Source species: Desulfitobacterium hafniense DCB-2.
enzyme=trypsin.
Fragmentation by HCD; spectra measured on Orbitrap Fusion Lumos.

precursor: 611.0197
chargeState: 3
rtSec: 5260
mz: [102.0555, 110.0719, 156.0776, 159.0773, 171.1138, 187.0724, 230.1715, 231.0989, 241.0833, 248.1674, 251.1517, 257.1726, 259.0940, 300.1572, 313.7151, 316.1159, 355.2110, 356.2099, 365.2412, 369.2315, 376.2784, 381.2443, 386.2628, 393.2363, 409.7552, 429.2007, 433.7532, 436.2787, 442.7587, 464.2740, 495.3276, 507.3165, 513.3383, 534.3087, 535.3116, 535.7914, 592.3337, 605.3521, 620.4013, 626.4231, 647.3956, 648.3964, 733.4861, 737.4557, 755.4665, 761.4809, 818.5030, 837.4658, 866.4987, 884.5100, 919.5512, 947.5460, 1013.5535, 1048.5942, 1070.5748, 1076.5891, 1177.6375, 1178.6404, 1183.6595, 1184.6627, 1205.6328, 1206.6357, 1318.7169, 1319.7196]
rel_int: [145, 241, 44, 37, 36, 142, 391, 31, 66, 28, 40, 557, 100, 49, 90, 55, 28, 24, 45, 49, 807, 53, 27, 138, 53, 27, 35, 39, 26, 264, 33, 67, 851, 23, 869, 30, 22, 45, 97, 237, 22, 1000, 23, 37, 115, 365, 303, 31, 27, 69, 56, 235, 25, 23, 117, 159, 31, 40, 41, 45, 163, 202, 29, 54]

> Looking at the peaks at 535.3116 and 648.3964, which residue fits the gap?
Here the gap is 113.0848, a match for leucine or isoleucine (L/I) with its residue mass of 113.0841.

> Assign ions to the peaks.
376.28 = y1; 513.34 = y2; 257.17 = y2 2+; 626.42 = y3; 313.72 = y3 2+; 755.47 = y4; 884.51 = y5; 442.76 = y5 2+; 1013.55 = y6; 1070.57 = y7; 535.79 = y7 2+; 1183.66 = y8; 592.33 = y8 2+; 393.24 = b1; 464.27 = b2; 535.31 = b3; 648.40 = b4; 761.48 = b5; 818.50 = b6; 947.55 = b7; 1076.59 = b8; 1205.63 = b9; 1318.72 = b10; 495.33 = y2-H2O; 737.46 = y4-H2O; 369.23 = y4-H2O 2+; 866.50 = y5-H2O; 433.75 = y5-H2O 2+; 365.24 = a1; 436.28 = a2; 507.32 = a3; 620.40 = a4; 733.49 = a5; 919.55 = a7; 1048.59 = a8; 1177.64 = a9; 159.08 = int(GE-CO); 171.11 = int(LG); 187.07 = int(GE); 231.10 = int(EE-CO); 241.08 = int(EE-H2O); 251.15 = int(LH); 259.09 = int(EE); 300.16 = int(LGE); 316.12 = int(GEE); 429.20 = int(LGEE); 102.06 = Imm-E; 110.07 = Imm-H; 230.17 = tag ion; 1178.64 = a9 isotope; 1184.66 = y8 isotope; 1206.64 = b9 isotope

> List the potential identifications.
- (tmt)-YAAILGEEELHK(tmt) [very high]

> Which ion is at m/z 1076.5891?
m/z 1076.5891, ion b8, the first 8 residues (YAAILGEE), charge 1+.

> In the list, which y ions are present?
y1, y2, y3, y4, y5, y6, y7 and y8.

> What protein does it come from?
Histidine--tRNA ligase (hisS, B8FQR7), residues 379 to 390.